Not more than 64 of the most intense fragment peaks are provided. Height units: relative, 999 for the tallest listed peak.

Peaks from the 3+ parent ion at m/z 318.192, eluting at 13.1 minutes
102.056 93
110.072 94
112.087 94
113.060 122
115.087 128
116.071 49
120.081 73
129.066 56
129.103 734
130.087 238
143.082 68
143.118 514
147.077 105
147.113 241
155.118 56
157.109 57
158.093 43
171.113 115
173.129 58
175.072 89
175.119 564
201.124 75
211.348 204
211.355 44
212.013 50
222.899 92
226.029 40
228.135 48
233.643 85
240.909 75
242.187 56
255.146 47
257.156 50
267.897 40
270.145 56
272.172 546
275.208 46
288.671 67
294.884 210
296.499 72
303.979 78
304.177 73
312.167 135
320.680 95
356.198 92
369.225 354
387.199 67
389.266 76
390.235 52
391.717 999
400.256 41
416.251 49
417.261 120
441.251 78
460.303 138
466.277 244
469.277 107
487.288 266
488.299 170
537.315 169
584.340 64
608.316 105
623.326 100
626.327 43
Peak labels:
y1 175.119
y2 272.172
y3 369.225
y4 466.277
y4 2+ 233.643
y5 537.315
b2 175.072
b4 416.251
b5 487.288
b6 584.340
y1-H2O 157.109
y1-NH3 158.093
y2-NH3 255.146
b3-H2O 270.145
b5-H2O 469.277
a2 147.077
int(SLKA) 400.256
Imm-R-NH3 112.087
Likeliest peptide: SSLKAPPPR
Conf.: 99%
PTMs: none
Chemical formula: C42H73N13O12
Theoretical neutral mass: 951.5502 Da
Intensity explained: 32%
Backbone bonds with an ion: 6 of 8
Protein: KH domain-containing, RNA-binding, signal transduction-associated protein 2 (Khdrbs2, Q9WU01)
Location: 327-335
Precursor neutral mass: 951.554 Da
Order not shown by the fragments: L3-K4

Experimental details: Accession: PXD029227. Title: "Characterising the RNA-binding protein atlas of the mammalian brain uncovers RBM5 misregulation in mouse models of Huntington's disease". Species of origin: Mus musculus. Sample details: material: brain hemisphere dissociated cells; genotype: wild type (R6/2 littermate); treatment: UV cross-linked (254 nm); extract: oligo(dT) pull-down of RNA-bound peptides; method: Q Exactive HF, C18 nanoLC, DDA. The proteins had been digested by trypsin. Fragmentation used: HCD.